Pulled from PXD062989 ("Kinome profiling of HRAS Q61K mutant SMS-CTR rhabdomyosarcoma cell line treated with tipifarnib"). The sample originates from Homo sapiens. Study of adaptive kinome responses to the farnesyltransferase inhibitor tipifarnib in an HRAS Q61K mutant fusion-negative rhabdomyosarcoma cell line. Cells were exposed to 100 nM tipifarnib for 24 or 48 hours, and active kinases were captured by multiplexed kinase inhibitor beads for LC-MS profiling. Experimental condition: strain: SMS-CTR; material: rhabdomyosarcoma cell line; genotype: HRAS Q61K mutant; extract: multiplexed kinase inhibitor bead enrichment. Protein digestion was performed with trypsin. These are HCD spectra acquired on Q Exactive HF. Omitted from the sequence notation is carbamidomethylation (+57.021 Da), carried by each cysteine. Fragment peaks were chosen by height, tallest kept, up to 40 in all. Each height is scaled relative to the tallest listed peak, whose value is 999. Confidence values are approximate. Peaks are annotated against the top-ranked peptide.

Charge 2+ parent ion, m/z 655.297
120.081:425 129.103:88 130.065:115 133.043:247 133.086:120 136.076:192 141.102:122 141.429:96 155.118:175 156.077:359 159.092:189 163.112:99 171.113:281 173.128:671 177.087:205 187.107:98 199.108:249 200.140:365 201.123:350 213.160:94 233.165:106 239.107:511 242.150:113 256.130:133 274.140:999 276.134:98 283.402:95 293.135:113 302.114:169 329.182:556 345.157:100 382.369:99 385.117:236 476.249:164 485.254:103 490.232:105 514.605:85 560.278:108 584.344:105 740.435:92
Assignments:
177.087,y2 +TG
274.140,y3 +P
201.123,b2 +SI
329.182,b3 +Q
476.249,b4 +F
256.130,y3-H2O
173.128,a2
171.113,internal-PT-CO
199.108,internal-PT
242.150,internal-IQ
276.134,internal-QF
302.114,internal-DW
490.232,internal-QFVD
120.081,immonium F
133.043,immonium C(cam)
159.092,immonium W
Proposed sequence: SIQFVDWCPTG
Match confidence: 0.99
Mods: only the fixed ones; Monoisotopic mass: 1308.5809 Da; Share of listed intensity explained: 57%; Bond coverage: 5 of 10; Measured neutral mass: 1308.579 Da; Specificity: one end was not made by the enzyme; Residues whose order the peaks leave open: S1-I2, V5-C8, T10-G11